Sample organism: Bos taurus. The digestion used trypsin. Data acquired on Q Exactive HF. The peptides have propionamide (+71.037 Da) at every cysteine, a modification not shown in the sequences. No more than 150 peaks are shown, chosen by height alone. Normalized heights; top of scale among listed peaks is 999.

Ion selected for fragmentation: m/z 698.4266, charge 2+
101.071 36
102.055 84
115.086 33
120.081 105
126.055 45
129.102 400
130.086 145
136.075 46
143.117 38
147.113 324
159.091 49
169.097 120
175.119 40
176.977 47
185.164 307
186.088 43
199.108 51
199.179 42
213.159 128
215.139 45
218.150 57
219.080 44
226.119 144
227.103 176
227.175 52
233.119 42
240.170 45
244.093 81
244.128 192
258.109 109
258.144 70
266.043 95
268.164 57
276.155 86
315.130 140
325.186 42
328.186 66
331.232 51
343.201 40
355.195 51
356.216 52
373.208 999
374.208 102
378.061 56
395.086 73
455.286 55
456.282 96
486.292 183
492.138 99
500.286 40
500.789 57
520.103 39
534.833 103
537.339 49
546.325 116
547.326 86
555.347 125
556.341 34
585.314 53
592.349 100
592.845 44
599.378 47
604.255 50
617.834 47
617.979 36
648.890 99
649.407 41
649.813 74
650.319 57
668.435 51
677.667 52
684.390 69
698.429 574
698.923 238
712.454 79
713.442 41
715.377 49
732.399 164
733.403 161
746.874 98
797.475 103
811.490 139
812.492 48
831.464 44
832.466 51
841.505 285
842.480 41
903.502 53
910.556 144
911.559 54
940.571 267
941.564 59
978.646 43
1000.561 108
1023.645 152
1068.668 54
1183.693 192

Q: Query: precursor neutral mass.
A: 1394.839 Da, found by subtracting 1.00728 from the m/z and multiplying the difference by 2.

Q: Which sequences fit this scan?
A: VLDKVELLLPEK
Probability correct: 0.99

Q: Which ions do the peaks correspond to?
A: 102.055: imm E; 129.102: y1-H2O; 130.086: y1-NH3; 147.113: y1; 185.164: a2; 199.108: int PE-CO; 199.179: int LL-CO; 213.159: b2; 227.103: int PE; 227.175: int LL; 244.128: int DK; 258.144: y2-H2O; 276.155: y2; 328.186: b3; 355.195: y3-H2O; 356.216: int ELL; 373.208: y3; 374.208: y3 isotope; 455.286: int VELL; 456.282: b4; 486.292: y4; 534.833: y9^2; 537.339: b5-H2O; 555.347: b5; 592.349: y10^2; 599.378: y5; 648.890: y11^2; 684.390: b6; 698.429: prec^2; 712.454: y6; 797.475: b7; 841.505: y7; 910.556: b8; 911.559: b8 isotope; 940.571: y8; 1023.645: b9; 1068.668: y9; 1183.693: y10

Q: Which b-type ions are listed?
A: b2, b3, b4, b5, b6, b7, b8 and b9.

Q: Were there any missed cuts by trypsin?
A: The missed-cleavage count is 1, with no cut after K4.

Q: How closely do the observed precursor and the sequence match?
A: m/z (calc) = 698.4265; error = +0.1 ppm.